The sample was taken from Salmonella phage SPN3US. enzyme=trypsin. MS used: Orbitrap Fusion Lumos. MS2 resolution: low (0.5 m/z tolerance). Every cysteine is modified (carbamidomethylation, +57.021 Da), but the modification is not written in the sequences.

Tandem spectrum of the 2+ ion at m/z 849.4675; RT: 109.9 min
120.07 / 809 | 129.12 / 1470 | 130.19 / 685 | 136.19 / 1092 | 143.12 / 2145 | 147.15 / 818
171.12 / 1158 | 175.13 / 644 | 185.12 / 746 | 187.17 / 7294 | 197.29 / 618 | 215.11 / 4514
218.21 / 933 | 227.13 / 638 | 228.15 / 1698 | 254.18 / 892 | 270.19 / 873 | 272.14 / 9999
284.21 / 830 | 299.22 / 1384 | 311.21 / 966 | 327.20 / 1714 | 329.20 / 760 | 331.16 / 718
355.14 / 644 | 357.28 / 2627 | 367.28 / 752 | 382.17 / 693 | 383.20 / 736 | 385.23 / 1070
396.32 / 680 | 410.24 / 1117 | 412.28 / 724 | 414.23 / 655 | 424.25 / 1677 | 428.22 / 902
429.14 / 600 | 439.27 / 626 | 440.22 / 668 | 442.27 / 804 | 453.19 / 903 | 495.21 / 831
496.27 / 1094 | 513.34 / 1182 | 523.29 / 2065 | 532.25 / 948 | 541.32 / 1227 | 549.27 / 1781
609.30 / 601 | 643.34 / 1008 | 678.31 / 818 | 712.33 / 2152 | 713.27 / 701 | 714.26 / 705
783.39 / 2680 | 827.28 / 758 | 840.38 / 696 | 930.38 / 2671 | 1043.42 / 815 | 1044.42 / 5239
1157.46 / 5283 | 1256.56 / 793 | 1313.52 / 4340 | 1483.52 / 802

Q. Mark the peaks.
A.
y1+: 147.15
y2+: 218.21
y3+: 331.16
y4+: 549.27
y5+: 712.33
y6+: 783.39
y7+: 930.38
y8+: 1044.42
y9+: 1157.46
y10+: 1256.56
y11+: 1313.52
b2+: 215.11
b3+: 272.14
b4+: 385.23
b5+: 442.27
b6+: 541.32
y1-H2O+: 129.12
y4-NH3+: 532.25
b2-H2O+: 197.29
b3-H2O+: 254.18
b4-H2O+: 367.28
b5-H2O+: 424.25
b6-H2O+: 523.29
a2+: 187.17
a4+: 357.28
a5+: 414.23
a6+: 513.34
parent-H2O++: 840.38
F immonium: 120.07
Y immonium: 136.19
y5+ isotope: 713.27

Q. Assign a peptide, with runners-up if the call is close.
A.
1. TLGIGVINFAYW[Dioxidation]LAK (90%)